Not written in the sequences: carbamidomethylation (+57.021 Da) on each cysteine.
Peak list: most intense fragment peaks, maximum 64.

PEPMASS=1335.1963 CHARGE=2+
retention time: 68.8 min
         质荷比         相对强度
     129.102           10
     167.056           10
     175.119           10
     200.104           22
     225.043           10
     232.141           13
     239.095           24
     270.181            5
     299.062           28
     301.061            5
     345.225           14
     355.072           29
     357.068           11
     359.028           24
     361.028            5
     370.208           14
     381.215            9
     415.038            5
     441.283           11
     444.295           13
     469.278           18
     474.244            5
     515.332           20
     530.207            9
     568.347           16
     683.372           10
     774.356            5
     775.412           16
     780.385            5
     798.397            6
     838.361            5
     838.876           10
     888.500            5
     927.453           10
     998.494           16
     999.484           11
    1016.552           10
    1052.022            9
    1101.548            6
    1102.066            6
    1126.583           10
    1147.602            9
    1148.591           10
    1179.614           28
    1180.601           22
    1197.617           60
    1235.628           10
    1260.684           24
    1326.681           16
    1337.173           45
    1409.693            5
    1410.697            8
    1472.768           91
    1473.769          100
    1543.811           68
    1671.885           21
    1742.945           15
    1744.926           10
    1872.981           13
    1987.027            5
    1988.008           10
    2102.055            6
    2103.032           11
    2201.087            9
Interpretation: AQIGVVDDEAKAPDLMQIMEAVLGR
Confidence: near certain
Also possible: none in contention
PTMs: none
Molecular formula: C114H193N31O38S2
Monoisotopic mass: 2668.3564 Da
Cleavages seen: 20 of 24
Order taken from the database: A1-Q2, I3-G4, P13-D14, M19-E20
Identified fragments:
- y1+, 175.119
- b2+, 200.104
- y2+, 232.141
- internal IGV, 270.181
- y3+, 345.225
- b4+, 370.208
- a5+, 441.283
- y4+, 444.295
- b5+, 469.278
- y5+, 515.332
- b6+, 568.347
- b7+, 683.372
- y7+, 775.412
- b8-H2O+, 780.385
- b8+, 798.397
- y8+, 888.500
- b9+, 927.453
- b10+, 998.494
- y9+, 1016.552
- b11+, 1126.583
- y10+, 1147.602
- b12-H2O+, 1179.614
- b12-NH3+, 1180.601
- b12+, 1197.617
- y23++, 1235.628
- y11+, 1260.684
- p-NH3++, 1326.681
- b14+, 1409.693
- y13+, 1472.768
- y13+ iso1, 1473.769
- y14+, 1543.811
- y15+, 1671.885
- y16+, 1742.945
- y18+, 1987.027
- y19+, 2102.055
- y20+, 2201.087

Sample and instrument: Taxon: Homo sapiens. Digest: trypsin. For these spectra the fragmentation method was HCD.